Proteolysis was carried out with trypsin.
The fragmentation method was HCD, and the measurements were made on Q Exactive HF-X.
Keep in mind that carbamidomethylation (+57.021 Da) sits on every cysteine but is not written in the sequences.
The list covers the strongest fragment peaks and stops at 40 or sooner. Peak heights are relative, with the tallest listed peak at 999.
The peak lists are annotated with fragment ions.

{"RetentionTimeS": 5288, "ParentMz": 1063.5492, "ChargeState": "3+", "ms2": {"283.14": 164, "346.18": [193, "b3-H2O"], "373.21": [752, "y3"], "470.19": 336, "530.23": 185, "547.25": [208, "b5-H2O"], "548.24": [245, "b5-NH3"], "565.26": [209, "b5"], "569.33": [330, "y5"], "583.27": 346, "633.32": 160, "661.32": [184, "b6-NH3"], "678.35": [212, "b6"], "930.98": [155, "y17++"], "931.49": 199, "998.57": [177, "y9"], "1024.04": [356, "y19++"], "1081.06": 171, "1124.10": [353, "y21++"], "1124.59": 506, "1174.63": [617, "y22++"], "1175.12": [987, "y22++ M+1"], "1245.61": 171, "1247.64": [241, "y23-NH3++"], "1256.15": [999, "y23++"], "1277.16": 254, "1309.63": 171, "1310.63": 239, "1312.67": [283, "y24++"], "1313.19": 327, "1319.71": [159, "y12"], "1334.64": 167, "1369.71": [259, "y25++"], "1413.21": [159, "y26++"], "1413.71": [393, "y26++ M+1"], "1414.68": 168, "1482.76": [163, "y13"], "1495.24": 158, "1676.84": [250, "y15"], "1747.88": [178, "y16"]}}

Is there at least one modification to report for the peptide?
Modifications to report: none.

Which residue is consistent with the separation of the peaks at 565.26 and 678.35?
Spacing 113.09 -> leucine or isoleucine (L/I), residue mass 113.08.

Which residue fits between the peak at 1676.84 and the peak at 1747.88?
A difference of 71.04 is observed; it matches alanine (A), residue mass 71.04.

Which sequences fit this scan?
LSYSNLYTSISVLAGHYASYGPKFPVPEK
Estimated confidence: 0.99
Other contenders: none